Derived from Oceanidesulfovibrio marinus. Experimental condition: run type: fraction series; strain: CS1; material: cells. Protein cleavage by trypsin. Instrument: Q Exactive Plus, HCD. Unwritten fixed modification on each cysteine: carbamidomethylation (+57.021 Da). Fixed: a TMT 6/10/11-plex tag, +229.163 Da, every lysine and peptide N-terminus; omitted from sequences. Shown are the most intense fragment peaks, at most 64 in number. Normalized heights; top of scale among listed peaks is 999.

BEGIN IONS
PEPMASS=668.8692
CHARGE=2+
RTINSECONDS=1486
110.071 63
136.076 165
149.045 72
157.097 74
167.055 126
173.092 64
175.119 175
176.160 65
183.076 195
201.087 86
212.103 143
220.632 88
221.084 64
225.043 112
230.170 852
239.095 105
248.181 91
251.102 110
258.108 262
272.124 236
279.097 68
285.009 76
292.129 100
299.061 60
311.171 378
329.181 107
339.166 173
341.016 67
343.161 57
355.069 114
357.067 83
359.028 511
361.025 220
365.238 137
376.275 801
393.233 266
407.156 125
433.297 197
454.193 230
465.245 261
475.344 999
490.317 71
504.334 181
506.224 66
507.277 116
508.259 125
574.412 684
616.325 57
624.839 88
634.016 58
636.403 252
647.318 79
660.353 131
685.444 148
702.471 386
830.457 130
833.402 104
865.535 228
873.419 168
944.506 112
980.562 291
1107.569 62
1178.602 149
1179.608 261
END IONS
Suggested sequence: YNYYAGK
Chance of being right: 98%
Mods: only the fixed ones
Molecular formula: C58[13C]8H95N11[15N]2O16
Error: +0.7 ppm
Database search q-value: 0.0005
Source protein: Rubrerythrin (DQK91_18450, A0A6P1ZBI9)
Location: 30-36
Species: Oceanidesulfovibrio marinus
Measured neutral mass: 1335.724 Da
Identified fragments:
immonium Y	136.076
tag ion	230.170
a1	365.238
y1	376.275
b1	393.233
y2	433.297
y3	504.334
b2	507.277
precursor-NH3^2	660.353
y5	830.457
b4	833.402
y6	944.506